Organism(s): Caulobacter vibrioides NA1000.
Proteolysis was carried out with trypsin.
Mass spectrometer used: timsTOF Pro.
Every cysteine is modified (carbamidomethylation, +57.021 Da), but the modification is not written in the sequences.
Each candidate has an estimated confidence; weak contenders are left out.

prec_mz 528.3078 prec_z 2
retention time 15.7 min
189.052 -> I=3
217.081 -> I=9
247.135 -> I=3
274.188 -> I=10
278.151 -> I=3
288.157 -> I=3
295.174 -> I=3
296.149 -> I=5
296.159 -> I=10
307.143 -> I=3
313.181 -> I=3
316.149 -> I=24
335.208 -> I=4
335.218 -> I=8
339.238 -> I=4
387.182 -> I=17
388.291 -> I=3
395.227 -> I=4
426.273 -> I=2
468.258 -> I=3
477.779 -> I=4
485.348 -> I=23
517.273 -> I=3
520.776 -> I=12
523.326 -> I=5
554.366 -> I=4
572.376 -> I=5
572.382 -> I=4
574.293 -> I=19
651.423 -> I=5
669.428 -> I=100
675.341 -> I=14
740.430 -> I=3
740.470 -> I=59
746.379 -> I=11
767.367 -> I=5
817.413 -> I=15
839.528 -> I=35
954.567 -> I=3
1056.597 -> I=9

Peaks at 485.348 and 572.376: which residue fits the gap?
Observed 87.028, residue mass 87.032, matched to serine (S).

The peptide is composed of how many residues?
Residues: 10.

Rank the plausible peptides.
* TDVAPSPLKK, probability 99%

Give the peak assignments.
b2 at 217.081; a3 at 288.157; b3 at 316.149; y6(2+) at 335.218; PLK internal at 339.238; b4 at 387.182; y3 at 388.291; PSPL internal at 395.227; SPLK internal at 426.273; y9(2+) at 477.779; y4 at 485.348; PSPLK internal at 523.326; y5-H2O at 554.366; y5 at 572.376; y6-H2O at 651.423; y6 at 669.428; y7 at 740.470; y8 at 839.528; y9 at 954.567